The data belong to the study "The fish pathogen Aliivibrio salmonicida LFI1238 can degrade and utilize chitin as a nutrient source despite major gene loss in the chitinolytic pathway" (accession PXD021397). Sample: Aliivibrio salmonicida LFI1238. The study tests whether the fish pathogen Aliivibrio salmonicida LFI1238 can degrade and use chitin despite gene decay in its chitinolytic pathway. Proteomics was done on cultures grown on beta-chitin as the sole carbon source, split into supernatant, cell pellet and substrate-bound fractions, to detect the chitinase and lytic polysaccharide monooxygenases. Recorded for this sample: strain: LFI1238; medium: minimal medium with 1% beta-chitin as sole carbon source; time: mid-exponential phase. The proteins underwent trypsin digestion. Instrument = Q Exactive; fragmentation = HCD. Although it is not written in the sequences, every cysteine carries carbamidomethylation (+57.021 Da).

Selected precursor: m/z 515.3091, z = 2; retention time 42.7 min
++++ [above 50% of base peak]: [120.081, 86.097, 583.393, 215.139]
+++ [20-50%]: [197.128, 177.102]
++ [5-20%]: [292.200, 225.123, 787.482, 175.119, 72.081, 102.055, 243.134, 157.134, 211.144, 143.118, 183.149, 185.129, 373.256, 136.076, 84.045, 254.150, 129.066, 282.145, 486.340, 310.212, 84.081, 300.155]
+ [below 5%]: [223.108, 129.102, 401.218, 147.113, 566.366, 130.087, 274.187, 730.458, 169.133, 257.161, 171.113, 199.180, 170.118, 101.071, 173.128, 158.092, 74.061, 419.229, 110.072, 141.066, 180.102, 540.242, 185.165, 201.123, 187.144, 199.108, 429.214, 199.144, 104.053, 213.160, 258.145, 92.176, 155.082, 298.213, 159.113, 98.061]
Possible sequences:
1. EIGFPLVVR | 99%
Modifications: none; Elemental formula: C49H80N12O12; Matched intensity: 78%; Cleavages seen: 7 of 8; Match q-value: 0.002; Source protein: Carbamoyl phosphate synthase large chain (carB, B6END0); Measured neutral mass: 1028.604 Da; Residues the ladder does not order: E1-I2
Identified fragments:
72.08  immonium V
84.05  immonium E-H2O
86.10  immonium L/I
102.06  a1
120.08  immonium F
143.12  internal-IG-CO
158.09  y1-NH3
171.11  internal-IG
175.12  y1
183.15  internal-PL-CO
185.17  internal-LV-CO
199.14  internal-VV
211.14  internal-PL
213.16  internal-LV
215.14  a2
225.12  b2-H2O
243.13  b2
257.16  y2-NH3
274.19  y2
282.15  b3-H2O
292.20  y5^2
300.16  b3
310.21  internal-PLV
373.26  y3
429.21  b4-H2O
486.34  y4
566.37  y5-NH3
583.39  y5
730.46  y6
787.48  y7